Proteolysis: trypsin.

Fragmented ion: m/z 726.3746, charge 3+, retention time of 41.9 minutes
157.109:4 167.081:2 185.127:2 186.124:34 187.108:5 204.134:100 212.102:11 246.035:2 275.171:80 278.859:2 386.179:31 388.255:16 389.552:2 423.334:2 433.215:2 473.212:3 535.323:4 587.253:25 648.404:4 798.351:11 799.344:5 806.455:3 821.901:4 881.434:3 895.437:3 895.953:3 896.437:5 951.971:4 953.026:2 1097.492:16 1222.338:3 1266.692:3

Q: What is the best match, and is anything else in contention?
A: RNDSNPNIADRFELFIAGK (confident)

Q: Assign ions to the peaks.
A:
185.13 IA internal
186.12 y2-H2O
187.11 y2-NH3
204.13 y2
212.10 NP internal
275.17 y3
386.18 b3
388.26 y4
433.22 RFE internal
473.21 b4
535.32 y5
587.25 b5
648.40 y6
798.35 b7
799.34 b7 isotope
821.90 b14++
895.44 b15++
895.95 b15++ isotope
951.97 b16++
1097.49 b10
1266.69 y11

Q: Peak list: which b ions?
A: b3, b4, b5, b7, b10, b14, b15 and b16.